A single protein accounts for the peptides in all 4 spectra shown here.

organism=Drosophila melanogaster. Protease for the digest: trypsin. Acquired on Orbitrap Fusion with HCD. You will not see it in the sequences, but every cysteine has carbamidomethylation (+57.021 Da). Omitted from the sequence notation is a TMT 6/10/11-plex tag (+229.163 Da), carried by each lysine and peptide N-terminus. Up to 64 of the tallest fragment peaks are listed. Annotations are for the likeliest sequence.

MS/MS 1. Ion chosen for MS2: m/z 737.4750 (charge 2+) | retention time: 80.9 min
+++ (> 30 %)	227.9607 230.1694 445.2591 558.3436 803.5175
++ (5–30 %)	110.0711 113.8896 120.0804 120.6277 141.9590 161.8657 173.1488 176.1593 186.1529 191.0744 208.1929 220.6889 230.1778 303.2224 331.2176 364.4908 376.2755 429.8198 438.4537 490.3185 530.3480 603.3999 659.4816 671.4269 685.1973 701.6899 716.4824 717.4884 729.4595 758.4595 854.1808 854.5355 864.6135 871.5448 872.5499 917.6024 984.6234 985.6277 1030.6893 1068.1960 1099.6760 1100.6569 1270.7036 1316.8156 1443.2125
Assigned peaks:
ion	m/z
intact tag	230.1694
b3	558.3436
b2	445.2591
y5	803.5175
y1	376.2755
y2	490.3185
a3	530.3480
b1	331.2176
b5	758.4595
a1	303.2224
b4	671.4269
y3	603.3999
b7	984.6234
y4	716.4824
b6	871.5448
Assignment: TNLISLLNK
Probability: 99%

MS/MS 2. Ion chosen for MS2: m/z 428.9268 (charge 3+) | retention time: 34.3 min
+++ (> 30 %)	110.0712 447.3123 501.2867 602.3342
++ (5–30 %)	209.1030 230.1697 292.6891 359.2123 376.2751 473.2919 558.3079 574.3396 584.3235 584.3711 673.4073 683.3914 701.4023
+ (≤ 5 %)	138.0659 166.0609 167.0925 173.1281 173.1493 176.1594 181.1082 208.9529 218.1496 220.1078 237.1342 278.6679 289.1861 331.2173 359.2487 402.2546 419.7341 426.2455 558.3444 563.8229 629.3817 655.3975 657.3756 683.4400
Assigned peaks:
ion	m/z
Imm-H	110.0712
y2	447.3123
b4	602.3342
b3	501.2867
y1	376.2751
y3^2	292.6891
b4-18	584.3235
y3	584.3711
intact tag	230.1697
b5	701.4023
a4	574.3396
b1	359.2123
b5-18	683.3914
a5	673.4073
int HA	209.1030
a3	473.2919
int HA-28	181.1082
a2	402.2546
a1	331.2173
y4	683.4400
b6^2	419.7341
int VH	237.1342
y1-17	359.2487
Assignment: EAATVHAK
Probability: 99%

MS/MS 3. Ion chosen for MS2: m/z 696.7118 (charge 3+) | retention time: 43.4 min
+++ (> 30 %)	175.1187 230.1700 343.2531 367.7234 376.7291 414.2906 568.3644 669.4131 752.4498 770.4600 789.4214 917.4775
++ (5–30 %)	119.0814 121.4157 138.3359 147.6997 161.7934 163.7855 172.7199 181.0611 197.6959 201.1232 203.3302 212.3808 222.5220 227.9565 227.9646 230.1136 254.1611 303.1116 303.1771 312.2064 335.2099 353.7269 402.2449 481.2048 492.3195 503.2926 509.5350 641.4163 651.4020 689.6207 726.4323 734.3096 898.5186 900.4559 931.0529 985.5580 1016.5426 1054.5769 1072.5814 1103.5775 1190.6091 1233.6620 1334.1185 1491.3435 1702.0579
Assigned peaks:
ion	m/z
y7	789.4214
b2	414.2906
y8	917.4775
b5	669.4131
b1	343.2531
b4	568.3644
y1	175.1187
b6	770.4600
intact tag	230.1700
b6-18	752.4498
y4	503.2926
y8-17	900.4559
b9-18	1054.5769
y11	1190.6091
y10	1103.5775
b9	1072.5814
y2	303.1771
y3	402.2449
a5	641.4163
int TQ	230.1136
b5-18	651.4020
y9	1016.5426
b7	898.5186
int TV	201.1232
b8	985.5580
Assignment: IAPGTTQSSVQGTQTVQR
Probability: 99%

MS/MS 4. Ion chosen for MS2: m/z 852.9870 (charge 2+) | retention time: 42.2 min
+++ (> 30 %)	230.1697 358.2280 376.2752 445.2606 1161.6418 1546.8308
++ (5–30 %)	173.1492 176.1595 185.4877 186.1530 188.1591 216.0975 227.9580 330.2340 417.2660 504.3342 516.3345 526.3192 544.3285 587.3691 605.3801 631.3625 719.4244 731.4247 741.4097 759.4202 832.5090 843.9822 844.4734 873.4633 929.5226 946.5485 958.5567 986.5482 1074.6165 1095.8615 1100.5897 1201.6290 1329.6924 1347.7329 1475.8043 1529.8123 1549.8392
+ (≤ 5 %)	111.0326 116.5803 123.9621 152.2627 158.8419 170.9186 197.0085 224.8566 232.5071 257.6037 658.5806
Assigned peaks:
ion	m/z
intact tag	230.1697
b1	358.2280
b2	445.2606
y1	376.2752
y8	1161.6418
b4	631.3625
y4	719.4244
b6	873.4633
y3	605.3801
b3	544.3285
precursor-17^2	844.4734
a1	330.2340
y6	946.5485
y2	504.3342
b8	1100.5897
y10	1347.7329
b5	759.4202
a5	731.4247
a2	417.2660
a3	516.3345
y5	832.5090
b7	986.5482
b3-18	526.3192
b10	1329.6924
precursor-18^2	843.9822
b9	1201.6290
b5-18	741.4097
y7	1074.6165
int SQ	216.0975
a7	958.5567
y3-18	587.3691
y6-17	929.5226
Assignment: QSVSQNLNTQK
Probability: 99%

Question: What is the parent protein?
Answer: LD15904p (pzg, Q9VP57).

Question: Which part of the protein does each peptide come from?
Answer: TNLISLLNK (153-161), IAPGTTQSSVQGTQTVQR (216-233), EAATVHAK (401-408), QSVSQNLNTQK (449-459).

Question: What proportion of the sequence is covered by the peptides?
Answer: Sequence coverage: 46/996 residues, 5%.